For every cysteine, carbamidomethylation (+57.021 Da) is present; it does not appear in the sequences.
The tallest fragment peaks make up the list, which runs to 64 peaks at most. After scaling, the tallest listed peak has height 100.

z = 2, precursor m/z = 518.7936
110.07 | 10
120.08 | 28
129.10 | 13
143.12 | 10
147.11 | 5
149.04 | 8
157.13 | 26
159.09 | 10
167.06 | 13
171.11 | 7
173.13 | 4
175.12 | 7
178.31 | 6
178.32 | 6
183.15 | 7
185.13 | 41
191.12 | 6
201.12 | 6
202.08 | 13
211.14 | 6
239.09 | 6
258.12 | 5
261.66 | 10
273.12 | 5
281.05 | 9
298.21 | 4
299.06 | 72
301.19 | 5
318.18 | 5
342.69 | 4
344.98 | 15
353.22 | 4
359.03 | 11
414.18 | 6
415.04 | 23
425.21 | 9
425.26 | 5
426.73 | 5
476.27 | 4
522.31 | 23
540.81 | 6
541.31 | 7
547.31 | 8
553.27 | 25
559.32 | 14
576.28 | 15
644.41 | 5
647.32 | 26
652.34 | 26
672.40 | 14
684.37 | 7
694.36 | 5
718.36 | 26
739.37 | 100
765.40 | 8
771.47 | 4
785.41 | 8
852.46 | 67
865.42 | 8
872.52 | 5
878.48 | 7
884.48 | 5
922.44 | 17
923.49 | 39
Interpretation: IAISVQSYR
Match confidence: high
Modified residues: none; Chemical formula: C46H77N13O14; Calculated mass: 1035.5713 Da; Matched intensity: 38%; Cleavages seen: 7 of 8; Precursor neutral mass: 1035.573 Da
Ion assignments: a2+ 157.13; y1+ 175.12; b2+ 185.13; b3+ 298.21; y3+ 425.21; y7++ 426.73; y4+ 553.27; y5+ 652.34; y6+ 739.37; y7+ 852.46; y8+ 923.49
Looks chimeric with: RSTLTIVTHALTDK (3+, m/z 519.30): y1+ 147.11; y4+ 476.27; y5+ 547.31; b5+ 559.32; b6+ 672.40; y6+ 684.37; b7+ 771.47; y7+ 785.41; b8+ 872.52; y8+ 884.48

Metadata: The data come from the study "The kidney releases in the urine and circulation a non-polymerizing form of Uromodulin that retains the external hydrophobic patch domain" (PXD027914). The sample: organism: Homo sapiens; method: Orbitrap Fusion Lumos, trypsin digest, EThcD. For digestion, trypsin was used. Frag. method: HCD.